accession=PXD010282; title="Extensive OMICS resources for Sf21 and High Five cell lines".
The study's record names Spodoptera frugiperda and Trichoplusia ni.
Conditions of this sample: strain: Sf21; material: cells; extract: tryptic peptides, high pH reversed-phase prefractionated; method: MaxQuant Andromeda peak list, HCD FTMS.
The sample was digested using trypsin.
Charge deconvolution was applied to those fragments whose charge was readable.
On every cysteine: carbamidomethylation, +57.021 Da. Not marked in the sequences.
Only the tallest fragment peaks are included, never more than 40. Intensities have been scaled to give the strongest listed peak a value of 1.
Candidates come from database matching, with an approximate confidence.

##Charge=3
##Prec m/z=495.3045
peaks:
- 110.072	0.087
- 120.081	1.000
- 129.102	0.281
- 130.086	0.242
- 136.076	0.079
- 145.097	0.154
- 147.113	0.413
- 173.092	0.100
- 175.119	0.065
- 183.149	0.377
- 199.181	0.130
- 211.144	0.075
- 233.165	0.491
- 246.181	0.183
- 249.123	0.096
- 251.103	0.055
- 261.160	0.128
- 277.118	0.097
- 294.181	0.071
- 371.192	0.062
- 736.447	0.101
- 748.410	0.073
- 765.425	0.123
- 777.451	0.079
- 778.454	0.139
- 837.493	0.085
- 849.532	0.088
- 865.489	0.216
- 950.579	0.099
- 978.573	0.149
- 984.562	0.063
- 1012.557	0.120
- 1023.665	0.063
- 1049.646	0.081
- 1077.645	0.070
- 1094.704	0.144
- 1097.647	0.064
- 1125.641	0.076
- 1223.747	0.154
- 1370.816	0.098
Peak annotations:
  120.08 imm F
  129.10 y1-H2O+
  130.09 y1-NH3+
  147.11 y1+
  233.17 a2+
  246.18 y2+
  249.12 int(FE-CO)
  261.16 b2+
  277.12 int(FE)
  1023.67 y9+
  1094.70 y10+
  1097.65 a10+
  1125.64 b10+
  1223.75 y11+
  1370.82 y12+
Rank 1: LFEAAIRPQVIVK
Confidence in the match: high
Modifications: none; Bonds covered: 7 of 12; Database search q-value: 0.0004